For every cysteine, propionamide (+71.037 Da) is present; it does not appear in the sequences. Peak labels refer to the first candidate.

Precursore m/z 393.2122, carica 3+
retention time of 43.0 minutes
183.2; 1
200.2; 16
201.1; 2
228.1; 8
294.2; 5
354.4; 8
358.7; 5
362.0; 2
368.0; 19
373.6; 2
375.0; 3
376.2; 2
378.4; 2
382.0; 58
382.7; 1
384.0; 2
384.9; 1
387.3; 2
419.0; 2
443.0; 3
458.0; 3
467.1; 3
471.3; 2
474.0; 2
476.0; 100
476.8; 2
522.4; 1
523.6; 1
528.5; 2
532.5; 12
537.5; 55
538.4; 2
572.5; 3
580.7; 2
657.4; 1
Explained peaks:
* 294.2 = y2 +FK
* 354.4 = y6 2+
* 476.0 = y8 2+ +NE
* 532.5 = y9 2+ +I
* 228.1 = b2 +NI
* 378.4 = b7 2+
* 200.2 = a2
Assignment: NINEGKVEFK
Conf.: firm, 99%
Modified residues: none; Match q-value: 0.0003; Organism: Clostridioides difficile; Residues whose order the peaks leave open: N3-E4, G5-V7, F9-K10

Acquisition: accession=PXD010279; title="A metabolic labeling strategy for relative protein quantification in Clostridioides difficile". The sample was taken from Clostridioides difficile 630. Sample details: strain: 630Δerm; material: cells; extract: cytosolic protein fraction; medium: brain heart infusion (BHI) complex medium; time: late exponential phase; internal standard: 15N-labelled cells grown on 15N-CDCM. Proteolytic enzyme: trypsin. Fragmentation: CID; instrument: LTQ Orbitrap Velos. The fragment scans are low resolution (about ±0.5 m/z).